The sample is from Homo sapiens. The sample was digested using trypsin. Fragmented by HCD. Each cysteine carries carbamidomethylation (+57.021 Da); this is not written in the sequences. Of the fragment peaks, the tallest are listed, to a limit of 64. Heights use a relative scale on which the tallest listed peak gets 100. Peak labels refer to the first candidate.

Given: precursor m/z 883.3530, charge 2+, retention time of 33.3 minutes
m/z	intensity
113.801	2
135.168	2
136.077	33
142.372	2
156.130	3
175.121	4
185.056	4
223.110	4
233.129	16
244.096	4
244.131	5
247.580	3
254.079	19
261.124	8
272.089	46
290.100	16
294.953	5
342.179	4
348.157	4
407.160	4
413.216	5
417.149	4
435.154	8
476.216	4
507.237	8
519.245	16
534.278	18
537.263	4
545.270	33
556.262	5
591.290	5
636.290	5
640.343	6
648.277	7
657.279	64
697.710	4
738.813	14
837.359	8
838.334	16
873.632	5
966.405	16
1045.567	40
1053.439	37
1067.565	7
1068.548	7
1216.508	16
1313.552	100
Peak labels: imm(Y) at 136.077; y1 at 175.121; b2-H2O at 185.056; internal YP-CO at 233.129; internal YP at 261.124; b3-H2O at 272.089; b3 at 290.100; internal SYP at 348.157; b4-H2O at 435.154; internal PYSQ at 476.216; y4 at 507.237; y11-H2O²⁺ at 648.277; y11²⁺ at 657.279; y12²⁺ at 738.813; y7 at 838.334; y8 at 966.405; y9 at 1053.439; y10 at 1216.508; y11 at 1313.552
Suggested sequence: DSSYPYSQSDQ(+0.98)SMNR
Certainty: 85%
Alternative assignments: DSSYPYSQ(+0.98)SDQSMNR, 10%
Positional isomers that this scan does not fully resolve.
Molecular formula: C71H104N20O31S
Monoisotopic mass: 1764.6897 Da
Share of listed intensity explained: 65%
Backbone bonds with an ion: 8 of 14
Protein: BAG family molecular chaperone regulator 4 (BAG4, O95429)
Protein positions: 297-311